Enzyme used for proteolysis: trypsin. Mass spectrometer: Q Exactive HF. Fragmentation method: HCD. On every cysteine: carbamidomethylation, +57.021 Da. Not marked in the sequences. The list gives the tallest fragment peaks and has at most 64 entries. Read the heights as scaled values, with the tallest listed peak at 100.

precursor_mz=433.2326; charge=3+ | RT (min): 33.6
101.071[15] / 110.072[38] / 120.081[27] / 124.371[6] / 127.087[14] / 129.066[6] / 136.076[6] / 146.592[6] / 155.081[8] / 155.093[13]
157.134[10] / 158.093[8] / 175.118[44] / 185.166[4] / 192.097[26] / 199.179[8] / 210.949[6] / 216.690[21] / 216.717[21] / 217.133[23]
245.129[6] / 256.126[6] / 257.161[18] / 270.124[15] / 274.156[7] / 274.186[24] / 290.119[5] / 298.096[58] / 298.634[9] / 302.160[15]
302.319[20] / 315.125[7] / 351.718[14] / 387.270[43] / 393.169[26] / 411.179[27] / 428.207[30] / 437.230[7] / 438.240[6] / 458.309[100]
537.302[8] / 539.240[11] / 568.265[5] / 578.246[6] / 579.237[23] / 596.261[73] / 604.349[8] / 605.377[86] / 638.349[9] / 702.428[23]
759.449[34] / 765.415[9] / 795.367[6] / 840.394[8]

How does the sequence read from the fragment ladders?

From precursor m/z 433.2326 and charge 3+, the neutral mass comes to 1296.676 Da.

y series, read from the C-terminus, beginning at water plus a proton (19.018):
y1 175.118: +156.100 = R
y2 274.186: +99.068 = V
y3 387.270: +113.084 = L/I
y4 458.309: +71.039 = A
y5 605.377: +147.068 = F
y6 702.428: +97.051 = P
y7 759.449: +57.021 = G
Difference between MH+ and the last y ion: 538.23 = a stretch that the mass alone does not identify

b ions: N-terminus first, starting mass one proton (1.007):
b2 298.096: +297.089 = possibly C(+57.02) + H (order not shown)
b3 411.179: +113.083 = L/I
b4 539.240: +128.061 = Q
b5 596.261: +57.021 = G

Putting the steps together: <297.089>LQGPFALVR. This is not a full sequence. I and L are not distinguished.

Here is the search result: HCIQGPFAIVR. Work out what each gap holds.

HC[Carbamidomethyl] accounts for the 297.089 gap (calc. 297.090).
The peptide's calculated mass is 1296.676 Da.

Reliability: confident, 99%
Marked peaks: Q immonium (101.071), H immonium (110.072), F immonium (120.081), internal-GP-CO (127.087), internal-GP (155.081), y1-NH3 (158.093), y1 (175.118), internal-PF-CO (217.133), internal-PF (245.129), y2-NH3 (257.161), b4²⁺ (270.124), y2 (274.186), b5-NH3²⁺ (290.119), b2 (298.096), b5²⁺ (298.634), y6²⁺ (351.718), y3 (387.270), b3-H2O (393.169), b3 (411.179), y4 (458.309), b4 (539.240), a5 (568.265), b5-H2O (578.246), b5-NH3 (579.237), b5 (596.261), y5 (605.377), y6 (702.428), y7 (759.449)